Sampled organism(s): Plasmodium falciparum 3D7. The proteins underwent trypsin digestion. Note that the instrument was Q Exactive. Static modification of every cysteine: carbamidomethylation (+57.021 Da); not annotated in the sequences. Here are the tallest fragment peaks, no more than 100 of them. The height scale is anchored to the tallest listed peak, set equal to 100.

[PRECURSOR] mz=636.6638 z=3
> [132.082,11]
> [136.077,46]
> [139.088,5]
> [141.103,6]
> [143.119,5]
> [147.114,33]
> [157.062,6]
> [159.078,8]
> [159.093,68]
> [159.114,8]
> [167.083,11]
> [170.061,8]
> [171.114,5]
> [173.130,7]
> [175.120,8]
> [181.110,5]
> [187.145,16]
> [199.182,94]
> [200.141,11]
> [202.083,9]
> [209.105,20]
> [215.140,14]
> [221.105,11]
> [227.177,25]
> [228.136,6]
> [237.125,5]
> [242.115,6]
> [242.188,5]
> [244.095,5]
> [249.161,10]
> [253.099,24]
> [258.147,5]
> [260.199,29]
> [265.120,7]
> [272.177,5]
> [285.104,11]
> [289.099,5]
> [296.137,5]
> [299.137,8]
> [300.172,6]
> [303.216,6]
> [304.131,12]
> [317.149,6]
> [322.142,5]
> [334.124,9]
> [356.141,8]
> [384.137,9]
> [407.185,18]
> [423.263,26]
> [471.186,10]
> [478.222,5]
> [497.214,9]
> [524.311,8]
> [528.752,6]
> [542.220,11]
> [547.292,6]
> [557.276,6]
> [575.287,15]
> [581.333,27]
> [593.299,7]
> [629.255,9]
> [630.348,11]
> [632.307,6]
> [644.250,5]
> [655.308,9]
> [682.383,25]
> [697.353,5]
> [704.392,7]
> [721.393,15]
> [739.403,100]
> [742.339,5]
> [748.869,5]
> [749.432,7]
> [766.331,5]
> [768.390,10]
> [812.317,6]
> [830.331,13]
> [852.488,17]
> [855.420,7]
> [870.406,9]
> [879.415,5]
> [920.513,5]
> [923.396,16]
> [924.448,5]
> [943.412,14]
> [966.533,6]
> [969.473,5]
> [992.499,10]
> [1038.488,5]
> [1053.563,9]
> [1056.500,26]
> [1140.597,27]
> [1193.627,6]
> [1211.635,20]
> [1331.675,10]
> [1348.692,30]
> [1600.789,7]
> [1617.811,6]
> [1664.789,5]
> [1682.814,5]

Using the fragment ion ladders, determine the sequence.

The precursor ion at m/z 636.6638 carries charge 3+, so its neutral mass is 1906.970 Da.

Reading the y ions from the C-terminus, with water plus a proton (19.018) as the start:
y1 147.114: +128.096 = K
y2 260.199: +113.085 = L/I
y3 423.263: +163.064 = Y
y4 524.311: +101.048 = T
y5 581.333: +57.022 = G
y6 682.383: +101.050 = T
y7 739.403: +57.020 = G
y8 852.488: +113.085 = L/I
y9 966.533: +114.045 = N
y10 1053.563: +87.030 = S
y11 1140.597: +87.034 = S
y12 1211.635: +71.038 = A
y13 1348.692: +137.057 = H
The gap from the last y ion to the whole peptide (MH+) is 559.28, which corresponds to a gap of unknown composition

For the b series, read from the N-terminus and start from a proton (1.007):
b2 227.177: +226.170 = perhaps L/I + L/I
b ion 697.353: +470.176 = a gap of unknown composition
b ion 768.390: +71.037 = A
b ion 855.420: +87.030 = S
b ion 1056.500: +201.080 = a gap that may be N + S (this step gives no order)

Given the precursor mass, the b ion at 227.177 and the y ion at 1348.692 break bonds that are 333.12 apart: a gap that may be M(+15.99) + W (this step gives no order)

Combined: [226.170 Da][333.12 Da]HASSNLGTGTYLK. These steps give only the mass of each gap. Any L could be I.

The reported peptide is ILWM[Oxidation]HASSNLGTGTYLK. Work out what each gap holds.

226.170 = IL (calculated 226.168)
333.12 = WM[Oxidation] (calculated 333.115)
Calculated mass 1906.961 Da; observed 1906.970 Da.

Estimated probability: 0.95
Peak assignments: 147.114 y_1; 260.199 y_2; 423.263 y_3; 524.311 y_4; 581.333 y_5; 682.383 y_6; 739.403 y_7; 852.488 y_8; 966.533 y_9; 1053.563 y_10; 1140.597 y_11; 1211.635 y_12; 1348.692 y_13; 227.177 b_2; 697.353 b_5; 768.390 b_6; 855.420 b_7; 1056.500 b_9; 528.752 b_9++; 242.188 y_2-H2O; 721.393 y_7-H2O; 1193.627 y_12-H2O; 1331.675 y_13-NH3; 1617.811 y_15-CH4SO; 1664.789 y_15-NH3; 704.392 b_6-CH4SO; 924.448 b_8-H2O; 992.499 b_9-CH4SO; 1038.488 b_9-H2O; 199.182 a_2; 143.119 int(LG-CO); 159.078 int(AS); 171.114 int(LG); 181.110 int(HA-CO); 200.141 int(NL-CO); 202.083 int(SN); 209.105 int(HA); 228.136 int(NL); 237.125 int(TY-CO); 265.120 int(TY); 272.177 int(LW-CO); 285.104 int(M[Oxidation]H); 296.137 int(HAS); 300.172 int(LW); 304.131 int(GTY-H2O); 317.149 int(GTGT); 322.142 int(GTY); 334.124 int(WM[Oxidation]); 356.141 int(M[Oxidation]HA); 471.186 int(WM[Oxidation]H); 542.220 int(WM[Oxidation]HA); 136.077 imm(Y); 159.093 imm(W)